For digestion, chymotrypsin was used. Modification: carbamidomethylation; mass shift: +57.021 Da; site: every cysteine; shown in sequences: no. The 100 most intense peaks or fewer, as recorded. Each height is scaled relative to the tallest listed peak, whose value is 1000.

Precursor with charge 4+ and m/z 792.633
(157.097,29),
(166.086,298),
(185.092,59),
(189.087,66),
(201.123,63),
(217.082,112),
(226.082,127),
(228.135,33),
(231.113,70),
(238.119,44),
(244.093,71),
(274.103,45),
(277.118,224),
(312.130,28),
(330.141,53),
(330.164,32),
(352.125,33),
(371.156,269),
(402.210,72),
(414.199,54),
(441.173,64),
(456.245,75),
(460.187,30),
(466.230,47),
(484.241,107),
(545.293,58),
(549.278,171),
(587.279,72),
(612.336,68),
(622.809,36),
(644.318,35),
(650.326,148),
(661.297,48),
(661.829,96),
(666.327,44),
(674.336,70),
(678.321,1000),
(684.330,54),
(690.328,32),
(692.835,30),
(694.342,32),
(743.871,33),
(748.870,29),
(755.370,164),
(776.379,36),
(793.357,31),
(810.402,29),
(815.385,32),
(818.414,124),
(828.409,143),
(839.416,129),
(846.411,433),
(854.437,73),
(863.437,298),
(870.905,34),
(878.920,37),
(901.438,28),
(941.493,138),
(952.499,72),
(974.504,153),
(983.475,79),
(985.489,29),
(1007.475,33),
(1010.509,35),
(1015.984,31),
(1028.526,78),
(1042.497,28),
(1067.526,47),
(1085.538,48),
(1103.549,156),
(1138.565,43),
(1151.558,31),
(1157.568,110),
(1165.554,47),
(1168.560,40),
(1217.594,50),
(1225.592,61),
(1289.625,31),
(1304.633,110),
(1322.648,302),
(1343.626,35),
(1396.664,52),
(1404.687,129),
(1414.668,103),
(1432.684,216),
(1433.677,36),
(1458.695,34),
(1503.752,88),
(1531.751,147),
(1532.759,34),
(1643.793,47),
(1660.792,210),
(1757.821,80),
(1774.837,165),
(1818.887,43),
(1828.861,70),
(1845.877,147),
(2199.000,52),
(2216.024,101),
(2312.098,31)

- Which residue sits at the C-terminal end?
  Phenylalanine (F).

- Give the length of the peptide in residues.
  The peptide has 31 residues.

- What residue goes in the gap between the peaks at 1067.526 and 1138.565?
  They sit 71.039 apart, and that matches alanine (A) (residue mass 71.037).

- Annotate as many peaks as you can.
  157.10 = internal PS-CO, 166.09 = y1, 185.09 = internal PS, 189.09 = internal TS, 201.12 = internal LS, 217.08 = internal TD, 226.08 = internal EN-H2O, 228.14 = internal GAV, 244.09 = internal EN, 274.10 = internal SAD, 277.12 = y2-H2O, 330.16 = internal TDL, 371.16 = internal PSAD, 402.21 = b4, 414.20 = internal AVEN, 484.24 = internal PSADI, 549.28 = b5, 612.34 = internal PSADIK, 650.33 = a6, 661.30 = b6-NH3, 661.83 = y12²⁺, 678.32 = b6, 818.41 = a8, 828.41 = b8-H2O, 839.42 = y7, 846.41 = b8, 878.92 = b18-H2O²⁺, 952.50 = y8, 974.50 = b9, 1042.50 = b22-NH3²⁺, 1067.53 = y9, 1085.54 = b10-H2O, 1103.55 = b10, 1138.57 = y10, 1217.59 = b12, 1225.59 = y11, 1304.63 = b13, 1322.65 = y12, 1343.63 = b14-H2O, 1404.69 = a15, 1414.67 = b15-H2O, 1432.68 = b15, 1433.68 = b15 isotope, 1503.75 = a16, 1531.75 = b16, 1532.76 = b16 isotope, 1660.79 = b17, 1757.82 = b18-NH3, 1774.84 = b18, 1828.86 = b19-NH3, 1845.88 = b19, 2199.00 = b23-NH3, 2216.02 = b23, 2312.10 = b24-NH3

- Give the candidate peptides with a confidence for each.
  #1 RGTSFEPAKEGGSGAVENAPSADIKTDLSEF, 99%

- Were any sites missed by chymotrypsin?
  The peptide has 2, after F5 and L28.

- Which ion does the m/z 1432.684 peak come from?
  Peak at m/z 1432.684, assigned b15: the first 15 residues (RGTSFEPAKEGGSGA), charge 1+.